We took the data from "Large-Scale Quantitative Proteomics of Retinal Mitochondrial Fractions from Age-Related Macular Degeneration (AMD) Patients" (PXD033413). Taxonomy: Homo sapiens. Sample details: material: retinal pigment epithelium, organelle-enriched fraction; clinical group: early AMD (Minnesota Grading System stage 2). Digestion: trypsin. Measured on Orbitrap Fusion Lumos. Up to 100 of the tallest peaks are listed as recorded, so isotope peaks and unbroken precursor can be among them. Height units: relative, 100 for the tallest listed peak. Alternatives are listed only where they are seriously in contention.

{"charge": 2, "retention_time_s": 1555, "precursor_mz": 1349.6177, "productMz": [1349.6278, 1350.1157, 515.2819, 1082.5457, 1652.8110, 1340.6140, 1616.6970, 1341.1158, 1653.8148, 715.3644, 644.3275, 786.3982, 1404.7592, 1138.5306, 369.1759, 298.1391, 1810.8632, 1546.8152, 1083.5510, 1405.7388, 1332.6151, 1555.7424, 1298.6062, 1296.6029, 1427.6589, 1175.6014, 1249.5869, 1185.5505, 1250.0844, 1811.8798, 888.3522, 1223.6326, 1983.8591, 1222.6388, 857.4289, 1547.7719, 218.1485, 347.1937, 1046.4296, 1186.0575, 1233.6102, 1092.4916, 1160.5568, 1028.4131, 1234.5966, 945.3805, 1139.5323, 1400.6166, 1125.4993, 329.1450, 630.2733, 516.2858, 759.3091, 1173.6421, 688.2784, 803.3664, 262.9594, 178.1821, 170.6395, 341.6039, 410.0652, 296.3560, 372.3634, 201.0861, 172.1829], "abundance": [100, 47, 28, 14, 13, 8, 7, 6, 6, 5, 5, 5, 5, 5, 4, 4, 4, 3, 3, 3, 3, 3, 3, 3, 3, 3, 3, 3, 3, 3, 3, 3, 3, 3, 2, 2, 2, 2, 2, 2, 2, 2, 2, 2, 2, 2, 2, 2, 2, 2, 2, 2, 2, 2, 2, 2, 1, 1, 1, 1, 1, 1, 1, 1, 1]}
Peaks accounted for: y2 at 218.1485 | y3 at 347.1937 | y5 at 515.2819 | y6 at 644.3275 | y7 at 715.3644 | y8 at 786.3982 | y9 at 857.4289 | y11 at 1082.5457 | y13 at 1298.6062 | y14 at 1427.6589 | y15 at 1555.7424 | y16 at 1652.8110 | y18 at 1810.8632 | y23 2+ at 1185.5505 | y25 2+ at 1249.5869 | b2 at 201.0861 | b4 at 329.1450 | b7 at 630.2733 | b8 at 759.3091 | b9 at 888.3522 | b10 at 945.3805 | b11 at 1046.4296 | b14 at 1400.6166 | b16 at 1616.6970 | b20 at 1983.8591 | b22 2+ at 1092.4916 | b11-H2O at 1028.4131 | p-H2O 2+ at 1340.6140 | int AEP at 298.1391 | int AAEP at 369.1759 | y5 isotope at 516.2858 | y11 isotope at 1083.5510 | y23 2+ isotope at 1186.0575 | y25 2+ isotope at 1250.0844 | p-H2O 2+ isotope at 1341.1158 | y16 isotope at 1653.8148 | y18 isotope at 1811.8798
Possible peptides: {"AEGAATEEEGTPKESEPQAAAEPAEAK": "99%"}
Molecular formula: C111H176N30O48
Share of listed intensity explained: 45%
Cleavages seen: 18 of 26
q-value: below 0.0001